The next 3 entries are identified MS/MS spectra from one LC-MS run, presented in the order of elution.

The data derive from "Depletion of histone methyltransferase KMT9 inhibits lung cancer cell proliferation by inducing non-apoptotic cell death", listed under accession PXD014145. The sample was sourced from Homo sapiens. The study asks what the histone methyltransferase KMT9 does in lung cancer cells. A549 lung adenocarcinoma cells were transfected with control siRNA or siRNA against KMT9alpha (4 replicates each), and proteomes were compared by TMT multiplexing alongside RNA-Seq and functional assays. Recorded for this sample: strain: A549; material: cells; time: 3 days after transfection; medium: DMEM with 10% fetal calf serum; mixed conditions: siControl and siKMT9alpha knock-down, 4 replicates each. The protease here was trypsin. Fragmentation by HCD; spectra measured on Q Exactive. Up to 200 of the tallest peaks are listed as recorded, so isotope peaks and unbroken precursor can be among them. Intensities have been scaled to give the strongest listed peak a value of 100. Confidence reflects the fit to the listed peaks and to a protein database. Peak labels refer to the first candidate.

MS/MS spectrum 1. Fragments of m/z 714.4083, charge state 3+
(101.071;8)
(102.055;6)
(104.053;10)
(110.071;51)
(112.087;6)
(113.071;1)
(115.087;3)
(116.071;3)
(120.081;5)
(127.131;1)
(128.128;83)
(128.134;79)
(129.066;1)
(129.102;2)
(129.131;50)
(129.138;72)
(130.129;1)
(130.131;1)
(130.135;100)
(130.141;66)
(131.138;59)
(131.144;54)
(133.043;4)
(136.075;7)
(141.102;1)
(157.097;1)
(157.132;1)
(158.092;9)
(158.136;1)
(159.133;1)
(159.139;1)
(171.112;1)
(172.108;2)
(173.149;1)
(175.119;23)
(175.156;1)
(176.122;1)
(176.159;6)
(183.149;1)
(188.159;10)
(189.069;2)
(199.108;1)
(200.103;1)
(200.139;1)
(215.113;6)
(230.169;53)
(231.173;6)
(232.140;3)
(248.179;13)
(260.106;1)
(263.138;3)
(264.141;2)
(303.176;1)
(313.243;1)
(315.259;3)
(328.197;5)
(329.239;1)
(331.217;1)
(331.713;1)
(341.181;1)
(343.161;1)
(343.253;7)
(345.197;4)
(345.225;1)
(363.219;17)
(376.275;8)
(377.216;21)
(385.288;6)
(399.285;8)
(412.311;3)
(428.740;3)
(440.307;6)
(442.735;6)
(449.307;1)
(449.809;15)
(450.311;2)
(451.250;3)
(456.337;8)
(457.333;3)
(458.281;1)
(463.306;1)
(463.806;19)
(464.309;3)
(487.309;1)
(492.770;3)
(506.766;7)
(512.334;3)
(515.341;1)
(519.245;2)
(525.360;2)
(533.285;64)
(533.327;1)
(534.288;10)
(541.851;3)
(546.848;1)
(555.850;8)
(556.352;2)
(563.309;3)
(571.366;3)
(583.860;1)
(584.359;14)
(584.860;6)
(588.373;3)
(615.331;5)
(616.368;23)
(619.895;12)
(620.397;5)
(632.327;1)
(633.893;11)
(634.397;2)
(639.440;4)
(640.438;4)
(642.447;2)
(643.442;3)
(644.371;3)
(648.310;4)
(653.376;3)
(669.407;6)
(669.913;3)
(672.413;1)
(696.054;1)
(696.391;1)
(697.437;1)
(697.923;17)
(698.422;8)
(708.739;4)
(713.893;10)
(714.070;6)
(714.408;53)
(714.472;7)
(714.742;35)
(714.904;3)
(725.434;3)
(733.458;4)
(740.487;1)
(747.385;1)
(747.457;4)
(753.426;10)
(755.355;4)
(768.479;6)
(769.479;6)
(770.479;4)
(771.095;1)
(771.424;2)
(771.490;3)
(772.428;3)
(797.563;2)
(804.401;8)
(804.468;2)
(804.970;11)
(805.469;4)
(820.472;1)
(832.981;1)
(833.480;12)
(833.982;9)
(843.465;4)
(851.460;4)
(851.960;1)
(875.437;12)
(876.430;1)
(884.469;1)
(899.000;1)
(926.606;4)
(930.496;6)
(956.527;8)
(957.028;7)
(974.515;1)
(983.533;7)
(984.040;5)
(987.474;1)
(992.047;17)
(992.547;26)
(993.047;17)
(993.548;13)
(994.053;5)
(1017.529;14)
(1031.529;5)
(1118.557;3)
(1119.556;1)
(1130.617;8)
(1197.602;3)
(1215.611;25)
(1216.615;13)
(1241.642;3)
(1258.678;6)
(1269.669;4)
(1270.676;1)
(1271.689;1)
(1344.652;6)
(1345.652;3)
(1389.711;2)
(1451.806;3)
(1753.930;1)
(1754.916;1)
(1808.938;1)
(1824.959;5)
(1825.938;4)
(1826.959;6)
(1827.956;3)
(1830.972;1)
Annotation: 102.055: immonium E, 104.053: immonium M, 112.087: immonium R-NH3, 127.131: reporter ion, 128.128: reporter ion, 128.134: reporter ion, 129.131: reporter ion, 129.138: reporter ion, 130.129: reporter ion, 130.131: reporter ion, 130.135: reporter ion, 130.141: reporter ion, 131.138: reporter ion, 131.144: reporter ion, 158.092: y1-NH3, 175.119: y1, 176.122: y1 iso1, 215.113: y2-NH3, 230.169: cleaved tag, 231.173: cleaved tag iso1, 232.140: y2, 328.197: y3-NH3, 341.181: internal PSGV, 343.161: internal AGVD, 345.225: y3, 399.285: b3 2+, 412.311: a2, 440.307: b2, 463.806: b4 2+, 464.309: b4 2+ iso1, 512.334: b5 2+, 533.285: y5, 534.288: y5 iso1, 546.848: b6-H2O 2+, 555.850: b6 2+, 556.352: b6 2+ iso1, 584.359: b7 2+, 584.860: b7 2+ iso1, 633.893: b8 2+, 634.397: b8 2+ iso1, 648.310: y6, 669.407: b9 2+, 669.913: b9 2+ iso1, 697.923: b10 2+, 698.422: b10 2+ iso1, 708.739: precursor-NH3 3+, 714.408: precursor 3+, 714.742: precursor 3+ iso1, 747.385: y7, 747.457: b11 2+, 797.563: b3, 804.401: y8, 804.970: b12 2+, 805.469: b12 2+ iso1, 833.480: b13 2+, 833.982: b13 2+ iso1, 851.460: y15 2+, 851.960: y15 2+ iso1, 875.437: y9, 899.000: b14 2+, 926.606: b4, 974.515: y10, 1031.529: y11, 1118.557: y12, 1119.556: y12 iso1, 1197.602: y13-H2O, 1215.611: y13, 1216.615: y13 iso1, 1344.652: y14, 1345.652: y14 iso1
Candidate: [TMT6plex]-PLK[TMT6plex]EPSGVAGVDGMLGR [very strong]
Elemental formula: C88[13C]8H163N23[15N]2O27S; Bonds covered: 15 of 16

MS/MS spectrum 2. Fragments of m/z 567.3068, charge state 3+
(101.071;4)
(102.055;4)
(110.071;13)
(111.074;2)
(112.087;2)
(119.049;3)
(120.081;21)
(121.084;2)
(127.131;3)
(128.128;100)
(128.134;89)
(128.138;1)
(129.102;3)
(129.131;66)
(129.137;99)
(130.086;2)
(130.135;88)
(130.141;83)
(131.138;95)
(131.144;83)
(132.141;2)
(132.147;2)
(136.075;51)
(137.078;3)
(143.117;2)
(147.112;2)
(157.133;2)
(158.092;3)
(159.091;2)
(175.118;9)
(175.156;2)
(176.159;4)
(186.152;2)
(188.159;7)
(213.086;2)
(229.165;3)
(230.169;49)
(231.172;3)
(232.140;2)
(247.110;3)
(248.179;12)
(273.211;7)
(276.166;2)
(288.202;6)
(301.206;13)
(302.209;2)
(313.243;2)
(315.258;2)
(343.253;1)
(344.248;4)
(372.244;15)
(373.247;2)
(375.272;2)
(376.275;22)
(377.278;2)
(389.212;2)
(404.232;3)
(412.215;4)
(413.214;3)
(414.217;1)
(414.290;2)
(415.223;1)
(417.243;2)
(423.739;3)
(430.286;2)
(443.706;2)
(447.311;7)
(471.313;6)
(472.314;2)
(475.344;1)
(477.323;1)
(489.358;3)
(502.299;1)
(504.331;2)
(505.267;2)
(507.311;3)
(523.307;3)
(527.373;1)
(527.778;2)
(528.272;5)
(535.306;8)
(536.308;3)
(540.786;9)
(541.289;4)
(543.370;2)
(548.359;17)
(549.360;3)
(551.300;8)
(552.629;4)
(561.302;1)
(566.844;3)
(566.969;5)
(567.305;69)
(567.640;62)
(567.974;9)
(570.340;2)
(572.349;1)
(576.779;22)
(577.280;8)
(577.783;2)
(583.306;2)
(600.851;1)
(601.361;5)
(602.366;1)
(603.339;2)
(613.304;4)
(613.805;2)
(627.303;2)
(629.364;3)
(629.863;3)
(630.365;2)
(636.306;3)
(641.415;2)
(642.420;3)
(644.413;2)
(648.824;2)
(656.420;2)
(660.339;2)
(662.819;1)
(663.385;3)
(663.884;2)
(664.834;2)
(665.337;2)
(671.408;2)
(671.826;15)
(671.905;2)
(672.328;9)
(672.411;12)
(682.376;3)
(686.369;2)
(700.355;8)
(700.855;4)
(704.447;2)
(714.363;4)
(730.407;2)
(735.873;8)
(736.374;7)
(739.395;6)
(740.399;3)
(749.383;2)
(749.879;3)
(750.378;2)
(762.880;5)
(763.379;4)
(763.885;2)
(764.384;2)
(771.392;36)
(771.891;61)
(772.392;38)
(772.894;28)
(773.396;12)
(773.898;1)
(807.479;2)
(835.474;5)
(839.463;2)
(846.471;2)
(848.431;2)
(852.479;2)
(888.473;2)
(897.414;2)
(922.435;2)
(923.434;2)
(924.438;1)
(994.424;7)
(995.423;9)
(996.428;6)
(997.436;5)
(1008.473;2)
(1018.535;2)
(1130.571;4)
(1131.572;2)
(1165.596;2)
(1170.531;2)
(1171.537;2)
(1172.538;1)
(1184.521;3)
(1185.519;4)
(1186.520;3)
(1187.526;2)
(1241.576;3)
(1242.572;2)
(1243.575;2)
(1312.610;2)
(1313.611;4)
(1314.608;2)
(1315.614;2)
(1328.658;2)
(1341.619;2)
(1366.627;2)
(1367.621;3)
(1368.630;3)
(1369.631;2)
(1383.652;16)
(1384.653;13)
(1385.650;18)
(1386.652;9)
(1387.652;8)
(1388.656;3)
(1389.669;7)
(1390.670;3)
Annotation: 120.081: immonium F, 121.084: immonium F iso1, 127.131: reporter ion, 128.128: reporter ion, 128.134: reporter ion, 128.138: reporter ion, 129.131: reporter ion, 129.137: reporter ion, 130.135: reporter ion, 130.141: reporter ion, 131.138: reporter ion, 131.144: reporter ion, 132.141: reporter ion iso1, 132.147: reporter ion iso1, 136.075: immonium Y, 137.078: immonium Y iso1, 230.169: cleaved tag, 231.172: cleaved tag iso1, 273.211: a1, 301.206: b1, 302.209: b1 iso1, 344.248: a2, 372.244: b2, 373.247: b2 iso1, 376.275: y1, 377.278: y1 iso1, 430.286: y2-NH3, 447.311: y2, 507.311: a3, 535.306: b3, 536.308: b3 iso1, 548.359: y3, 549.360: y3 iso1, 561.302: precursor-H2O 3+, 567.305: precursor 3+, 567.640: precursor 3+ iso1, 567.974: precursor 3+ iso2, 583.306: y8 2+, 664.834: y9 2+, 665.337: y9 2+ iso1, 682.376: b4, 700.355: y10 2+, 700.855: y10 2+ iso1, 739.395: b5, 740.399: b5 iso1, 848.431: y5, 852.479: b6, 1018.535: y7, 1165.596: y8, 1328.658: y9
Candidate: [TMT6plex]-AAYFGIYDTAK[TMT6plex], carrying a sodium ion in place of a proton (+21.982 Da) at an undetermined site [strong]

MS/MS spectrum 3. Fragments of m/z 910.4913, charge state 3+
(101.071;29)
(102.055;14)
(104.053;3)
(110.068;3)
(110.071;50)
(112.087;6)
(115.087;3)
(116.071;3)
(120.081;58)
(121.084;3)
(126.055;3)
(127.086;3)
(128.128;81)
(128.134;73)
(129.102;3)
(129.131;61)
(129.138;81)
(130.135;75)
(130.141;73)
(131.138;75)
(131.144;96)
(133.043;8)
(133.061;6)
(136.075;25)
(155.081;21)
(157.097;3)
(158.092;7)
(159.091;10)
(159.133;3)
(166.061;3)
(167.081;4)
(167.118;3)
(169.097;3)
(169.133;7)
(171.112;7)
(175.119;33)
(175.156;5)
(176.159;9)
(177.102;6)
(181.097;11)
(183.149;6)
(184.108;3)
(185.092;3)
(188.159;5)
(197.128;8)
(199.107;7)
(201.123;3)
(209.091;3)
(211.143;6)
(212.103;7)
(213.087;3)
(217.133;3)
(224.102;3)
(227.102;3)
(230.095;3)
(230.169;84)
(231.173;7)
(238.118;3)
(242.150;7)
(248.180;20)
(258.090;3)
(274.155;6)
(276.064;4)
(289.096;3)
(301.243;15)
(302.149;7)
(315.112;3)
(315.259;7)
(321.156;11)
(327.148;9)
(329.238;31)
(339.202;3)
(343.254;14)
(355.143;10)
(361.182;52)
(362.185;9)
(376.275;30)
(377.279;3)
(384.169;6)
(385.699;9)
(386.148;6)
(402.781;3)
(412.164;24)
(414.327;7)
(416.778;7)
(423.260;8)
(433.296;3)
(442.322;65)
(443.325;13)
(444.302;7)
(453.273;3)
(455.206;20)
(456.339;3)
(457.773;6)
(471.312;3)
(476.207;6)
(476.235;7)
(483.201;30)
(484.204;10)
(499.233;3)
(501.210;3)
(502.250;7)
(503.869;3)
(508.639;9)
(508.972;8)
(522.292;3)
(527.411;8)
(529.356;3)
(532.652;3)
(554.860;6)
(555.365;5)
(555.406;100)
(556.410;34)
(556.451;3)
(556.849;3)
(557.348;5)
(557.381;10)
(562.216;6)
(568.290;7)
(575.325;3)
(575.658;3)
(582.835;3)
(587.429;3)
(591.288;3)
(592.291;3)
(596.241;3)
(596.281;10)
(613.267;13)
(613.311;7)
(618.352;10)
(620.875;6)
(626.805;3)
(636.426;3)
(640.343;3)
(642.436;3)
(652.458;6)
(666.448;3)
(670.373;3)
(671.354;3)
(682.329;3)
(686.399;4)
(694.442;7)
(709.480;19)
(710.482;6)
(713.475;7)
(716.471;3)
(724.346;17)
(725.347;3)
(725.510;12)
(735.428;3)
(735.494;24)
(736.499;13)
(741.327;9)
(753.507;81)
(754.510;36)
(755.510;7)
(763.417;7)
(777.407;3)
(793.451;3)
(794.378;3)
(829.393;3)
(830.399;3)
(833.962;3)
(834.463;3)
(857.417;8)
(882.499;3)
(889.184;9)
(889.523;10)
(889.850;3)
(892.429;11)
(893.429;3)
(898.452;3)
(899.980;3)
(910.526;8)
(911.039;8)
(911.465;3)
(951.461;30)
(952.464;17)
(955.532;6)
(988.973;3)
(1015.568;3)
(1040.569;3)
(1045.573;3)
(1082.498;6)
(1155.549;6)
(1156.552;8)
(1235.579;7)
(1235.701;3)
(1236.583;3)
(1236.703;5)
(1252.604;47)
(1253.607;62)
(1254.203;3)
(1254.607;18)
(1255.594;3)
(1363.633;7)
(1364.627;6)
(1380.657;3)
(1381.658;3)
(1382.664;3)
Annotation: 101.071: immonium Q, 102.055: immonium E, 110.071: immonium H, 112.087: immonium R-NH3, 120.081: immonium F, 121.084: immonium F iso1, 127.086: internal PG-CO, 128.128: reporter ion, 128.134: reporter ion, 129.131: reporter ion, 129.138: reporter ion, 130.135: reporter ion, 130.141: reporter ion, 131.138: reporter ion, 131.144: reporter ion, 133.043: immonium C(cam), 155.081: internal PG, 158.092: y1-NH3, 171.112: internal PT-CO, 175.119: y1, 181.097: y3 2+, 183.149: internal LP-CO, 199.107: internal PT, 211.143: internal LP, 230.095: y4-NH3 2+, 230.169: cleaved tag, 231.173: cleaved tag iso1, 242.150: internal LQ, 258.090: internal PC[Carbamidomethyl], 289.096: internal C[Carbamidomethyl]GA, 301.243: a1, 302.149: internal PGF, 315.112: internal PC[Carbamidomethyl]G, 329.238: b1, 339.202: internal LQP, 355.143: internal PPC[Carbamidomethyl], 361.182: y3, 362.185: y3 iso1, 386.148: internal PC[Carbamidomethyl]GA, 412.164: internal PPC[Carbamidomethyl]G, 414.327: a2, 442.322: b2, 443.325: b2 iso1, 476.207: y4, 476.235: y8 2+, 483.201: internal PPC[Carbamidomethyl]GA, 484.204: internal PPC[Carbamidomethyl]GA iso1, 499.233: internal PC[Carbamidomethyl]GAL, 527.411: a3, 555.406: b3, 556.410: b3 iso1, 591.288: internal PLQHD, 592.291: internal PLQHD iso1, 596.241: y5-NH3, 596.281: internal PPC[Carbamidomethyl]GAL, 613.267: y5, 626.805: y11 2+, 640.343: internal PGFPLQ, 652.458: b4, 725.347: y20 3+, 725.510: a5, 735.494: b5-H2O, 736.499: b5-H2O iso1, 741.327: y6, 753.507: b5, 754.510: b5 iso1, 755.510: b5 iso2, 951.461: y8, 952.464: y8 iso1, 1155.549: y10, 1156.552: y10 iso1, 1235.579: y11-NH3, 1235.701: b10, 1236.583: y11-NH3 iso1, 1236.703: b10 iso1, 1252.604: y11, 1253.607: y11 iso1, 1254.607: y11 iso2, 1363.633: y12-NH3, 1364.627: y12-NH3 iso1, 1380.657: y12, 1381.658: y12 iso1, 1382.664: y12 iso2
Candidate: [TMT6plex]-VLLPTPPC[Carbamidomethyl]GALQPGFPLQHDGER at M+1 [very strong]
Elemental formula: C120[13C]4H195N32[15N]O34S; Bonds covered: 15 of 22